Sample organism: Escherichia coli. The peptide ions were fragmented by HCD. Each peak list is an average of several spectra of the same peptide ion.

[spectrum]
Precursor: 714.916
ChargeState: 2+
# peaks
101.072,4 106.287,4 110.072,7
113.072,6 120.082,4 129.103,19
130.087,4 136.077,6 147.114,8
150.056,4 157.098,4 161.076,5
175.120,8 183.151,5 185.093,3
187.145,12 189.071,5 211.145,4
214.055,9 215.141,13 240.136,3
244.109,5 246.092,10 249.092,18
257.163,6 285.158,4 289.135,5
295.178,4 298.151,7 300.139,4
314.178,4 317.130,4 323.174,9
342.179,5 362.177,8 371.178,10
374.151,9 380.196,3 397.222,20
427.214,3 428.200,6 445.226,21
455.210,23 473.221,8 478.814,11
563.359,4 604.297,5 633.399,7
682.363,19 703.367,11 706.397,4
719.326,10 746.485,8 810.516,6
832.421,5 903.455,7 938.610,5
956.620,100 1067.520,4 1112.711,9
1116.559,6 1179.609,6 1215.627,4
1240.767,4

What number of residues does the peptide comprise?
Length: 15 residues.

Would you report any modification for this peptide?
No, there is none to report.

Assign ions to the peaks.
y1 +K 147.114, y6 633.399, y7 +L 746.485, y9 +PI 956.620, y9^2 478.814, y11 +GV 1112.711, y13 +GA 1240.767, b2 +GM 189.071, b3 +G 246.092, b4 +A 317.130, b5 +G 374.151, b6 +V 473.221, y1-H2O 129.103, y1-NH3 130.087, y9-H2O 938.610, b6-H2O 455.210, a2 161.076, a4 289.135, a6 445.226, internal-GAGV 285.158

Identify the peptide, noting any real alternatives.
GMGAGVPILGTVTKK (very high)